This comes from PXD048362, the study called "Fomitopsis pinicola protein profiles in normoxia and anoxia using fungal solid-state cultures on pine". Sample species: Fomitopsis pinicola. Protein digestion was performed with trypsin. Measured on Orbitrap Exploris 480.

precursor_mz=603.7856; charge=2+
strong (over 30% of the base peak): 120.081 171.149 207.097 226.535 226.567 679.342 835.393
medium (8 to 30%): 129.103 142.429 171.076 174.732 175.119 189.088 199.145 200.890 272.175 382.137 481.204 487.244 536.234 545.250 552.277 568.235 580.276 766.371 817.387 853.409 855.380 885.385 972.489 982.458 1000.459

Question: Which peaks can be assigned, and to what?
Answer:
y2 207.097
b2 199.145
b5 580.276
b6 679.342
b7 766.371
b8 853.409
b9 1000.459
y2-H2O 189.088
y10-H2O²⁺ 545.250
b8-H2O 835.393
b9-H2O 982.458
a2 171.149
a5 552.277
internal-EDH 382.137
internal-VEDH 481.204
imm F 120.081

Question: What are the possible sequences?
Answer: VVEDHVSSFTS [99%]

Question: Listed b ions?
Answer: b2, b5, b6, b7, b8 and b9.